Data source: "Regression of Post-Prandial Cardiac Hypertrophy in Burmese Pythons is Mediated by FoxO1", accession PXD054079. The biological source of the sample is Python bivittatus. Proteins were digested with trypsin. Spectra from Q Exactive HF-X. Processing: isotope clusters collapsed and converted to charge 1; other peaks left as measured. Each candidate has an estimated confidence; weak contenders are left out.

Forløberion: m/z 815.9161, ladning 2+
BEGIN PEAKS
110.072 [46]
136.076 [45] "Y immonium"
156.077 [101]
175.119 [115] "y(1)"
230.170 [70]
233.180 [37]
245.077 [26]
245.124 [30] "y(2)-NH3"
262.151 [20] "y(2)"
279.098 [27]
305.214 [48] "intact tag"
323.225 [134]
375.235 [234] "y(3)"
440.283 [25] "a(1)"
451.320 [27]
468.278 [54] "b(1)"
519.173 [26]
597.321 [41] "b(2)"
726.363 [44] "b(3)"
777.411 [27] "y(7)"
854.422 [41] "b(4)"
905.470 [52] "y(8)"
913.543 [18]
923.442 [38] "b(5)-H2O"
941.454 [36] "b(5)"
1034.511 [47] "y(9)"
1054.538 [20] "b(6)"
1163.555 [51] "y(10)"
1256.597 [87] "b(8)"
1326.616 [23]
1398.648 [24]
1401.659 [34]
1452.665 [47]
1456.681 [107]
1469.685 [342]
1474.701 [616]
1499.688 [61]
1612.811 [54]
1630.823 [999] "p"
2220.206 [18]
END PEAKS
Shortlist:
- [+304.2071]-YEEQSLSDISR [0.99]
Modifications: a TMTpro tag on the N-terminus
Chemical formula: C63[13C]7H112N16[15N]2O26
Calculated monoisotopic mass: 1629.8171 Da
Precursor error: +0.4 ppm
Explained intensity: 53%
Cleavages seen: 9 of 10
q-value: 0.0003
Order not shown by the fragments: S7-D8